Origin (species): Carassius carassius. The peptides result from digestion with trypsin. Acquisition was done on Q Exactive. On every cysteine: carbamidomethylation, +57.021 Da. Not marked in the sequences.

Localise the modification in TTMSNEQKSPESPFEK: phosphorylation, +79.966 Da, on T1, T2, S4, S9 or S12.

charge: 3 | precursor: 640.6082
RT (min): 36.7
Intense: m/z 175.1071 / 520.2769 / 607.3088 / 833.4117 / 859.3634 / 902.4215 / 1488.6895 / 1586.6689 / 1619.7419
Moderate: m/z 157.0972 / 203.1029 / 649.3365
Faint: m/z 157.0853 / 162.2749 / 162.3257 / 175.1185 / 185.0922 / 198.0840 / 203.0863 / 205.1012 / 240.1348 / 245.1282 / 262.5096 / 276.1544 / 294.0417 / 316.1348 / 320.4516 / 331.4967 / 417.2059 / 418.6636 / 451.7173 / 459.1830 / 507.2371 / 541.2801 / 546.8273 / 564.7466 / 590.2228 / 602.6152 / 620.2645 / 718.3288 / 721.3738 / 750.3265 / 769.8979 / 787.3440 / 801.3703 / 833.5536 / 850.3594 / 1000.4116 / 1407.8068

Placement on S9 fits y_7++ at 417.2059, y_5+ at 607.3088 and y_7+ at 833.4117; placement on S12 does not. For y_9++ at 564.7466, y_12++ at 750.3265 and y_8+ at 1000.4116, S9 gives a match and placement on S4 gives none. Supporting ion data: b_2+ at 203.1029, y_14++ at 859.3634 and y_13+ at 1586.6689. Fit: S9, not T2. Modified at S9: TTMSNEQKS(ph)PESPFEK.

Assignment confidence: very high
Identified fragments:
- a_2+, 175.1071
- b_2-H2O+, 185.0922
- b_2+, 203.1029
- internal-PF, 245.1282
- y_2+, 276.1544
- b_3-H2O+, 316.1348
- y_7++, 417.2059
- y_8-H3PO4++, 451.7173
- internal-SNEQ, 459.1830
- y_4+, 520.2769
- y_9++, 564.7466
- y_5+, 607.3088
- y_10-NH3++, 620.2645
- y_6-H2O+, 718.3288
- y_12++, 750.3265
- y_7+, 833.4117
- y_14-H2O++, 850.3594
- y_14++, 859.3634
- y_8+, 1000.4116
- y_13-H3PO4+, 1488.6895
- y_13+, 1586.6689
- y_14-H3PO4+, 1619.7419